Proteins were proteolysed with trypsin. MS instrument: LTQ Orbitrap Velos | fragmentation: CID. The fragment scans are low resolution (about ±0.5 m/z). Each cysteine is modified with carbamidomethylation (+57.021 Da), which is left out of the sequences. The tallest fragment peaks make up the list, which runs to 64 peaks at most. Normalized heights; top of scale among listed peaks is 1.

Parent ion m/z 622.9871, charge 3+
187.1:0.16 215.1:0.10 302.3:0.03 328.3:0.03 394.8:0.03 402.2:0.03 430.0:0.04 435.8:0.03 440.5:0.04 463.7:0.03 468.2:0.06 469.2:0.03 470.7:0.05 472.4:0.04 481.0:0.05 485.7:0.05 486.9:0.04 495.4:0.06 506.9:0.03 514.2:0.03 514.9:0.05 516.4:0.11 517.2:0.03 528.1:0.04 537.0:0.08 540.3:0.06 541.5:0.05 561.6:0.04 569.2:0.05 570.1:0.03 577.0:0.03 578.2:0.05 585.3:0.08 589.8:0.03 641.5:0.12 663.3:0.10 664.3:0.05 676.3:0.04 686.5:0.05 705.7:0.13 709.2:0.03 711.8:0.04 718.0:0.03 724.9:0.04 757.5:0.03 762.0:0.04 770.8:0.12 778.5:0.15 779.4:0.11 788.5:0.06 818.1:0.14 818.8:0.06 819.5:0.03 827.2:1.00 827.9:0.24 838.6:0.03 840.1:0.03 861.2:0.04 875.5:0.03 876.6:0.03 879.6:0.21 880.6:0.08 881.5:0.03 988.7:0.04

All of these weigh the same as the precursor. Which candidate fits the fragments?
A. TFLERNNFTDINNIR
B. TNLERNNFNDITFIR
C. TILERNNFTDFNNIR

Result: C, TILERNNFTDFNNIR.

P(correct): 0.99
Fragment matches: 187.1 = a2; 215.1 = b2; 328.3 = b3; 402.2 = y3; 516.4 = y4; 517.2 = y4 iso1; 663.3 = y5; 664.3 = y5 iso1; 705.7 = y11^2; 770.8 = y12^2; 778.5 = y6; 818.1 = y13-H2O^2; 827.2 = y13^2; 879.6 = y7; 880.6 = y7 iso1; 988.7 = b8